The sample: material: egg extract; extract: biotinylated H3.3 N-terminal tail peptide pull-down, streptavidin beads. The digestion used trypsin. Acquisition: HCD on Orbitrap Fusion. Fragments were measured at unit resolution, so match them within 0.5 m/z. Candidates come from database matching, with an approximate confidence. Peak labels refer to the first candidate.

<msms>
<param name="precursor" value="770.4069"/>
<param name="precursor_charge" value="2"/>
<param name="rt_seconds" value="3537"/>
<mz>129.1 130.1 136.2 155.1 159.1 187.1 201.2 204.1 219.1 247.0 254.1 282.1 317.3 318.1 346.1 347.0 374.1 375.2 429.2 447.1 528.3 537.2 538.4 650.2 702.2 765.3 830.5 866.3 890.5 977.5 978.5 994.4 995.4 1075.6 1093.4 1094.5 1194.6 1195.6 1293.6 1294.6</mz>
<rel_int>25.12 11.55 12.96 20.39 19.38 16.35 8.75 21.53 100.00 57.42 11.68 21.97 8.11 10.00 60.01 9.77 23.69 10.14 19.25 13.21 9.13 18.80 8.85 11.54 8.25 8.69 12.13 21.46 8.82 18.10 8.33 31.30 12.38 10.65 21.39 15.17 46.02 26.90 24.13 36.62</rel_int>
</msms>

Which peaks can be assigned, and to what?
204.1 (y_2); 374.1 (y_4); 537.2 (y_5); 650.2 (y_6); 765.3 (y_7); 866.3 (y_8); 994.4 (y_9); 1093.4 (y_10); 1194.6 (y_11); 1293.6 (y_12); 247.0 (b_2); 346.1 (b_3); 447.1 (b_4); 129.1 (y_1-H2O); 187.1 (y_2-NH3); 977.5 (y_9-NH3); 1075.6 (y_10-H2O); 429.2 (b_4-H2O); 528.3 (b_5-H2O); 219.1 (a_2); 318.1 (a_3); 136.2 (immonium Y); 538.4 (y_5 13C); 978.5 (y_9-NH3 13C); 995.4 (y_9 13C); 1094.5 (y_10 13C); 1195.6 (y_11 13C)

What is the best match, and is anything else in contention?
M[Oxidation]VVTVQTDLYGIGK
Conf.: confident

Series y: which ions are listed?
y2, y4, y5, y6, y7, y8, y9, y10, y11 and y12.

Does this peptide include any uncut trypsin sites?
No missed cleavages.